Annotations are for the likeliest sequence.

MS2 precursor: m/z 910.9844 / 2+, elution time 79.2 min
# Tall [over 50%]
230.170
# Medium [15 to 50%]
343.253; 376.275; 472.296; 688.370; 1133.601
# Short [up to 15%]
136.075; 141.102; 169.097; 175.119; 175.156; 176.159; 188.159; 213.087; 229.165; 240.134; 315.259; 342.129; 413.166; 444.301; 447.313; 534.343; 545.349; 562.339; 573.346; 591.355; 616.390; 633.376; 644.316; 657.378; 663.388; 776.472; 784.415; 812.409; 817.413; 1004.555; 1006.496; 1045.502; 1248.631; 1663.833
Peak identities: 376.275 is y1 +K(tmt) | 447.313 is y2 +A | 534.343 is y3 +S | 663.388 is y4 +E | 776.472 is y5 +L | 1004.555 is y7 +NN | 1133.601 is y8 +E | 1248.631 is y9 +N(deam) | 343.253 is b1 +(tmt)-I | 472.296 is b2 +E | 573.346 is b3 +T | 688.370 is b4 +N(deam) | 817.413 is b5 +E | 1045.502 is b7 +NN | 315.259 is a1 | 444.301 is a2 | 545.349 is a3 | 230.170 is intact tag
Best candidate: (tmt)-IETN(deam)ENNLESAK(tmt) 0.99
Chemical formula: C71[13C]8H131N17[15N]2O29 | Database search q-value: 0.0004 | From protein: Cytoskeleton-associated protein 4 (CKAP4, Q07065) | Position in protein: 567-578 | Organism: Homo sapiens | Neutral mass: 1819.954 Da | Order taken from the database: none

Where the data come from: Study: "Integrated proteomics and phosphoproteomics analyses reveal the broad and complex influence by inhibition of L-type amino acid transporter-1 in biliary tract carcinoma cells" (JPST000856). Sample: Homo sapiens. The sample: strain: KKU-213; material: biliary tract cancer cells; extract: whole proteome. Peptides were produced with trypsin as the protease. Acquired on Q Exactive.